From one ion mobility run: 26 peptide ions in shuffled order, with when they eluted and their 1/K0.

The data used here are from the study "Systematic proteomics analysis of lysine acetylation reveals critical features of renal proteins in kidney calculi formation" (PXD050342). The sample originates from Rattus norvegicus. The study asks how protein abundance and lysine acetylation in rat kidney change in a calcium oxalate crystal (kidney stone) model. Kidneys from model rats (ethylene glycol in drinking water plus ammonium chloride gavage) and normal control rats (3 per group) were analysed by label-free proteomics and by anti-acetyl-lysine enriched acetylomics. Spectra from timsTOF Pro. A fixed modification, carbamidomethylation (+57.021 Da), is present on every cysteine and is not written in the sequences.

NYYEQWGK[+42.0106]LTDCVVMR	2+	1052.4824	49.8	1.200
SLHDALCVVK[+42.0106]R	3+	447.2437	27.5	0.797
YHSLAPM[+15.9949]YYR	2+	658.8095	17.3	0.960
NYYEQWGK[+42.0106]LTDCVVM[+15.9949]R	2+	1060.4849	46.2	1.203
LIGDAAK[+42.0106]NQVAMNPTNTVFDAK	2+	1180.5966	42.7	1.270
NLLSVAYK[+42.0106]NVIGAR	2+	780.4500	51.0	1.036
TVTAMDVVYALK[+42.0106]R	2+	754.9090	52.2	1.111
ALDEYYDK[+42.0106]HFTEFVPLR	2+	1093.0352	49.1	1.254
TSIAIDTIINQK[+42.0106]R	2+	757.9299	41.8	1.032
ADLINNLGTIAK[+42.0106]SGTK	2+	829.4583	42.7	1.108
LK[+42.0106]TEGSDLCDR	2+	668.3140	14.2	0.987
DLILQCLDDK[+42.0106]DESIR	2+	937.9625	49.0	1.144
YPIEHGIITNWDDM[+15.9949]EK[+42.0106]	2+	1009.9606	38.8	1.182
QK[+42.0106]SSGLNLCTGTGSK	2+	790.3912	19.4	1.052
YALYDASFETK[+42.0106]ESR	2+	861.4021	35.7	1.093
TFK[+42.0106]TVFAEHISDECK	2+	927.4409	36.3	1.199
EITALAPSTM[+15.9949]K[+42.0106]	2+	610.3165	31.3	0.930
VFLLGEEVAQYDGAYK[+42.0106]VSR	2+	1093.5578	51.0	1.244
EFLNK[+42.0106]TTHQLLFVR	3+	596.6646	43.5	0.875
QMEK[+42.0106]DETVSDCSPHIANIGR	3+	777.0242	25.7	1.020
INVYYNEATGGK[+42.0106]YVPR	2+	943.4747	33.6	1.151
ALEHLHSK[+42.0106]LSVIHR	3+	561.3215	22.7	0.864
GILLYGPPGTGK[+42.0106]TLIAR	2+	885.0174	49.4	1.168
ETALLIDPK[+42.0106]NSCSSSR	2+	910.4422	33.9	1.112
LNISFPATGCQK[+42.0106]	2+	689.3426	43.7	0.979
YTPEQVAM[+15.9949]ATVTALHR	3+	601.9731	41.0	0.908